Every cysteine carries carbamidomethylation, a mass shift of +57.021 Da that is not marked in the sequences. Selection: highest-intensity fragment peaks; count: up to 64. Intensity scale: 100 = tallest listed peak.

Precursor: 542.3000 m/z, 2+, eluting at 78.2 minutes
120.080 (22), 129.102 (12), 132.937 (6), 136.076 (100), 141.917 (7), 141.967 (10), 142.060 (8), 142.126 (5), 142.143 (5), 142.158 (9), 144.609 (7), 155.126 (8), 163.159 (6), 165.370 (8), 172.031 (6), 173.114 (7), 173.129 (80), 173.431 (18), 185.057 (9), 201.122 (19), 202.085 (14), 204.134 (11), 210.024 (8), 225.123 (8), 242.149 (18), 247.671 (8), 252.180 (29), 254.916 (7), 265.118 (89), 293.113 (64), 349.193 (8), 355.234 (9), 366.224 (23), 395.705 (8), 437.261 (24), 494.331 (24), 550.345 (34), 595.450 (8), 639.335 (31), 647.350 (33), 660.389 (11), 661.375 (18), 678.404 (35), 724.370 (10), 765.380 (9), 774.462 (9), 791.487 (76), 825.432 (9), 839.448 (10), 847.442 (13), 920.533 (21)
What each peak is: y1 155.126, y2 252.180, y3 366.224, y4 437.261, y5 550.345, y6 678.404, y7 791.487, y8 920.533, b2 293.113, y3-NH3 349.193, y6-NH3 661.375, y7-NH3 774.462, a2 265.118, internal-LQ 242.149, internal-LQL 355.234, imm Y 136.076
Best match: YELQLANPK[Label:13C(6)15N(2)] 99%
Molecular formula: C43[13C]6H78N10[15N]2O15
Monoisotopic mass: 1082.5852 Da
Mass error: +0.3 ppm
Backbone bonds with an ion: 8 of 8
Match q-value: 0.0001
Neutral mass: 1082.585 Da
Residues whose order the peaks leave open: none

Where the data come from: Derived from Homo sapiens. Recorded for this sample: strain: HEK293T; material: cells; extract: FLAG pull-down of PP7-tagged RNA. The digestion used trypsin. Mass spectrometer Orbitrap Fusion, fragmentation HCD.